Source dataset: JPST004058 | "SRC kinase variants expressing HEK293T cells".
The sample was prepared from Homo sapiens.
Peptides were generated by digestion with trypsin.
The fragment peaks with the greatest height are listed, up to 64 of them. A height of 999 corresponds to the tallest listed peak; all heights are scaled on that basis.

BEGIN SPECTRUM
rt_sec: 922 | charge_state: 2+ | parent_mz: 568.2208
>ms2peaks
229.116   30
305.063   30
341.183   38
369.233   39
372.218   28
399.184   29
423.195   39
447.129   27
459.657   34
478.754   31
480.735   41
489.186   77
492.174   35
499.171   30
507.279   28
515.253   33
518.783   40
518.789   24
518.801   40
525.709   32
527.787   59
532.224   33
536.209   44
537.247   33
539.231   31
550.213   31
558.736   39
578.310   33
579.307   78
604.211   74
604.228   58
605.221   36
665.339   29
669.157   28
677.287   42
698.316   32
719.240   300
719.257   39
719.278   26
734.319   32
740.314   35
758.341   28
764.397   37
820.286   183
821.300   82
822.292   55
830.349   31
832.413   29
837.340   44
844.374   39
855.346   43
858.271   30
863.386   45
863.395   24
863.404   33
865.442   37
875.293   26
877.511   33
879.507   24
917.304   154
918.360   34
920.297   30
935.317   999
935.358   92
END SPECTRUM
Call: SIDTDDY[Phospho]AR
Assignment confidence: 0.99
Modifications: phosphorylation on Y7
Chemical formula: C43H67N12O22P
Mass error: +3.5 ppm
Share of listed intensity explained: 47%
Cleavages seen: 5 of 8
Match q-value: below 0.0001
Species: Homo sapiens
Neutral mass: 1134.427 Da
Labelled peaks: y3 at 489.186 | y4 at 604.211 | y5 at 719.240 | y6 at 820.286 | y7 at 935.317 | b5 at 532.224 | y7-H2O at 917.304 | b4-H2O at 399.184